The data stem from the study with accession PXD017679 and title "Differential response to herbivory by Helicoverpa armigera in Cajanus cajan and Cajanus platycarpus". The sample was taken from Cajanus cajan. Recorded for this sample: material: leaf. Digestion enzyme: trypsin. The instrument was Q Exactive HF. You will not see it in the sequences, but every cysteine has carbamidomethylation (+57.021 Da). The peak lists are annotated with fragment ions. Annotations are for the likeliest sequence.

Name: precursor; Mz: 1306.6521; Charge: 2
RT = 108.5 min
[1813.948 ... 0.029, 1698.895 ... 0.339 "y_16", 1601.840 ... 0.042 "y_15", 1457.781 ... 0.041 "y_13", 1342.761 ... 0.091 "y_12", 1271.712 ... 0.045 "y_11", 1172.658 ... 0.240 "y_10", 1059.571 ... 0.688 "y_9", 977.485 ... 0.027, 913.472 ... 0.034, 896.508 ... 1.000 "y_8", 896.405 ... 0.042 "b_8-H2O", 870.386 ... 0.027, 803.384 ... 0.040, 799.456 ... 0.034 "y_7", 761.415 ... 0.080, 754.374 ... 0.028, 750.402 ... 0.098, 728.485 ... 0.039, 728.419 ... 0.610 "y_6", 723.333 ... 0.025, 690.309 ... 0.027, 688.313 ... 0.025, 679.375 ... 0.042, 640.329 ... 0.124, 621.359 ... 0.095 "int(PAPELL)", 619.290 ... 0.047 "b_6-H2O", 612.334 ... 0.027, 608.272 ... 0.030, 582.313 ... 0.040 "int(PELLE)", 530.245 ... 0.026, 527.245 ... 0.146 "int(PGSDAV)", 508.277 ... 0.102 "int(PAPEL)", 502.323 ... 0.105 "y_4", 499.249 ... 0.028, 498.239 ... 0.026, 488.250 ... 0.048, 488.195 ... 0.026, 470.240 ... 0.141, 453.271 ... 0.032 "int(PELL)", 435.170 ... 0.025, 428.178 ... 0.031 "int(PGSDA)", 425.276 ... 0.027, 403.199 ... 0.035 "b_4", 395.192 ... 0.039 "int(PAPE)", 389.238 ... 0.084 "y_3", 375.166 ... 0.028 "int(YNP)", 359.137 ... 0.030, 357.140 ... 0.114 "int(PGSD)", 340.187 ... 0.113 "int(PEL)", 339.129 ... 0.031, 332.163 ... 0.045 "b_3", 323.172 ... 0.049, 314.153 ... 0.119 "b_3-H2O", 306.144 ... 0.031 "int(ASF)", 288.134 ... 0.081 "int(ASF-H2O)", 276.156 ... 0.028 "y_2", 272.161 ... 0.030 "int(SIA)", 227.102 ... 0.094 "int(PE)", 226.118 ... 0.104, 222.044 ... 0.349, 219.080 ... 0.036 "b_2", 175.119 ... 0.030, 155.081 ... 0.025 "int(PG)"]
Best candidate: MSIASFYNPGSDAVIYPAPELLEK
Confidence: very strong
PTMs: none; Formula: C120H182N26O37S; Error: +0.6 ppm; Explained intensity: 74%; Bond coverage: 16 of 23; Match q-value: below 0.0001; From protein: aminocyclopropanecarboxylate oxidase (KK1_005770, A0A151U1I2); Position in protein: 245-268; Organism: Cajanus cajan; Order not fixed by the main ion series: M1-S2, S5-N8, G10-S11, P19-E20, E23-K24